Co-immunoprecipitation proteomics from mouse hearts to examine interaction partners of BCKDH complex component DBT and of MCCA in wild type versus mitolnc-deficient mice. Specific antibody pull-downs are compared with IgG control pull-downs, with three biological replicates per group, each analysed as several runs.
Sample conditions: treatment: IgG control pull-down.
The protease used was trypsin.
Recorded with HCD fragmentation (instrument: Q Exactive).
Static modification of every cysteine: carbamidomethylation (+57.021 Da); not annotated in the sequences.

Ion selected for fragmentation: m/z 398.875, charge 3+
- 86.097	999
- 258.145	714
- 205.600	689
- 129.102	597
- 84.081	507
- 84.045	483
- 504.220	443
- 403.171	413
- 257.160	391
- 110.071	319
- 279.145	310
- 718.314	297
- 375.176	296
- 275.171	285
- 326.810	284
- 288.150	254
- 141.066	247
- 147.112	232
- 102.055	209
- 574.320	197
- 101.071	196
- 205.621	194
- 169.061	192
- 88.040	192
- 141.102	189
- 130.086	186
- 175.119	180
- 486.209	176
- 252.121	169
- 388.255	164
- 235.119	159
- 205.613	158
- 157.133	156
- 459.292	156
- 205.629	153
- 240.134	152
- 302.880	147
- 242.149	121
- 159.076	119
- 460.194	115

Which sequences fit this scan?
EGPHTVDAIQK [99%]

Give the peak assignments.
84.045 imm. E-H2O | 84.081 imm. K-NH3 | 86.097 imm. L/I | 88.040 imm. D | 101.071 imm. Q | 102.055 a1 | 110.071 imm. H | 129.102 y1-H2O | 130.086 y1-NH3 | 147.112 y1 | 159.076 a2 | 169.061 b2-H2O | 235.119 internal-PH | 242.149 internal-IQ | 257.160 y2-H2O | 258.145 y2-NH3 | 275.171 y2 | 388.255 y3 | 403.171 b4-H2O | 459.292 y4 | 504.220 b5-H2O | 574.320 y5 | 718.314 b7-H2O

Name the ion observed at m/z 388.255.
The peak at m/z 388.255 is the ion y3, which here means the last 3 residues (IQK), charge 1+.

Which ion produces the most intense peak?
It is imm. L/I at m/z 86.097: the immonium ion of leucine or isoleucine.

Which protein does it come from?
Dystrophin (Dmd, P11531), residues 2601 to 2611.

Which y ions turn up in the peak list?
y1, y2, y3, y4 and y5.